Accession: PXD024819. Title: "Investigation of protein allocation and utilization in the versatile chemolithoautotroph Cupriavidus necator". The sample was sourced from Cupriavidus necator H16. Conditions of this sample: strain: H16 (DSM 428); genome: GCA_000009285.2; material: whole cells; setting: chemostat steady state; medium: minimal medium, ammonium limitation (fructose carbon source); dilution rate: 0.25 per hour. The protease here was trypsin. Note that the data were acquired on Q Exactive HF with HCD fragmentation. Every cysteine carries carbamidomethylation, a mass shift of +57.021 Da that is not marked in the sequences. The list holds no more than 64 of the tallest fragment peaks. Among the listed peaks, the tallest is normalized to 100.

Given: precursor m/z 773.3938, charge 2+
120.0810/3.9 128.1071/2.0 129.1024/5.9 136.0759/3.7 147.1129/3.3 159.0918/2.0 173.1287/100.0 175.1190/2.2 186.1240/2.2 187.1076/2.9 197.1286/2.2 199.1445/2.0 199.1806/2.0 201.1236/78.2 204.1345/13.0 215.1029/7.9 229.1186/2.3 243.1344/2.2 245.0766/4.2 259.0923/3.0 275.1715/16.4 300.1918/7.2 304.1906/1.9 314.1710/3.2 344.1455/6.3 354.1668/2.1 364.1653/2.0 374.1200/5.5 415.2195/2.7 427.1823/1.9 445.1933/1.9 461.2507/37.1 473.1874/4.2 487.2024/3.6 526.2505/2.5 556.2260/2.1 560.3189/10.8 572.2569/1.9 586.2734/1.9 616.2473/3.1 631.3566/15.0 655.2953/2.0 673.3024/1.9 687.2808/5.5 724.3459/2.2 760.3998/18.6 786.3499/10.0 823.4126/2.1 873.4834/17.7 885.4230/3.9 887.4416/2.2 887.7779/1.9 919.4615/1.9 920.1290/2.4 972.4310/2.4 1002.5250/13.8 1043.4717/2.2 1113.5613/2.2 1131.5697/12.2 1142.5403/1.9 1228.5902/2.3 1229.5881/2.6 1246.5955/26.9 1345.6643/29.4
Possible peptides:
* TVVDEELEAVWAGK (confident)
Modifications: none
Molecular formula: C69H108N16O24
Theoretical neutral mass: 1544.7722 Da
Precursor error: +0.5 ppm
Intensity explained: 86%
Backbone bonds with an ion: 12 of 13
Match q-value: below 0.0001
From protein: sn-glycerol-3-phosphate-binding periplasmic protein UgpB (ugpB, Q0K995)
Position in protein: 398-411
Precursor neutral mass: 1544.773 Da
Interpreted peaks:
m/z 129.1024: y1-H2O
m/z 147.1129: y1
m/z 159.0918: Imm-W
m/z 173.1287: a2
m/z 186.1240: y2-H2O
m/z 187.1076: y2-NH3
m/z 199.1445: int. VV
m/z 201.1236: b2
m/z 204.1345: y2
m/z 215.1029: int. VD
m/z 243.1344: int. EL
m/z 245.0766: int. DE
m/z 259.0923: int. EE
m/z 275.1715: y3
m/z 300.1918: b3
m/z 314.1710: int. VVD
m/z 344.1455: int. VDE
m/z 374.1200: int. DEE
m/z 415.2195: b4
m/z 461.2507: y4
m/z 473.1874: int. VDEE
m/z 487.2024: int. DEEL
m/z 526.2505: b5-H2O
m/z 560.3189: y5
m/z 631.3566: y6
m/z 655.2953: b6-H2O
m/z 673.3024: b6
m/z 760.3998: y7
m/z 873.4834: y8
m/z 1002.5250: y9
m/z 1113.5613: y10-H2O
m/z 1131.5697: y10
m/z 1228.5902: y11-H2O
m/z 1229.5881: y11-H2O isotope
m/z 1246.5955: y11
m/z 1345.6643: y12